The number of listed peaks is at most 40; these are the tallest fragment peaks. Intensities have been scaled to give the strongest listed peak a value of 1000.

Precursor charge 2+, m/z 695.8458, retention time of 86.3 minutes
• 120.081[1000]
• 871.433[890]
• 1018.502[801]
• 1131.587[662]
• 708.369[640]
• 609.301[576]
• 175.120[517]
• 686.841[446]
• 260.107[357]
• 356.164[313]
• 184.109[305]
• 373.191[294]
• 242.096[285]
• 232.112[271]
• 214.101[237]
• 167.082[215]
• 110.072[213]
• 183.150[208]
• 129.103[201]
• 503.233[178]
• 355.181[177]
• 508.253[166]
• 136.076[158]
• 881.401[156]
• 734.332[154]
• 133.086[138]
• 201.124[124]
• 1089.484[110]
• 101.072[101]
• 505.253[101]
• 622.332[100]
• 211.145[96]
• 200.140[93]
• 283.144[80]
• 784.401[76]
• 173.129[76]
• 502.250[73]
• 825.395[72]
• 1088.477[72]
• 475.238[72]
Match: QMLFYVTAFDR, 99%
Modified residues: none | Chemical formula: C65H95N15O17S | Calculated monoisotopic mass: 1389.6751 Da | Precursor error: +1.4 ppm | Share of listed intensity explained: 75% | Cleavages seen: 7 of 10 | Neutral mass: 1389.677 Da | Order not fixed by the main ion series: Q1-M2, A8-D10
Interpreted peaks:
• 120.081[1000] immonium F
• 871.433[890] y7
• 1018.502[801] y8
• 1131.587[662] y9
• 708.369[640] y6
• 609.301[576] y5
• 175.120[517] y1
• 686.841[446] precursor-18^2
• 260.107[357] b2
• 356.164[313] b3-17
• 184.109[305] unknown
• 373.191[294] b3
• 242.096[285] b2-18
• 232.112[271] a2
• 214.101[237] unknown
• 167.082[215] unknown
• 110.072[213] unknown
• 183.150[208] unknown
• 129.103[201] unknown
• 503.233[178] b4-17
• 355.181[177] b3-18
• 508.253[166] y4
• 136.076[158] immonium Y
• 881.401[156] unknown
• 734.332[154] unknown
• 133.086[138] unknown
• 201.124[124] int VT
• 1089.484[110] unknown
• 101.072[101] a1
• 505.253[101] unknown
• 622.332[100] unknown
• 211.145[96] unknown
• 200.140[93] unknown
• 283.144[80] unknown
• 784.401[76] unknown
• 173.129[76] int VT-28
• 502.250[73] b4-18
• 825.395[72] unknown
• 1088.477[72] unknown
• 475.238[72] unknown

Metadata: Material from Homo sapiens was analysed. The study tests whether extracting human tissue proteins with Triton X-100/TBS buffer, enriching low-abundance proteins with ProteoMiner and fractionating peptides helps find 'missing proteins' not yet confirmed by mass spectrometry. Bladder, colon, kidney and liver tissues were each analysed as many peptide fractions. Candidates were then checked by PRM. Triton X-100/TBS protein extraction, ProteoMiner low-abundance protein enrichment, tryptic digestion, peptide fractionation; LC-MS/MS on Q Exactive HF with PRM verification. Sample conditions: material: kidney tissue; method: LC-MS/MS, Q Exactive HF. enzyme=trypsin. Fragmentation method: HCD.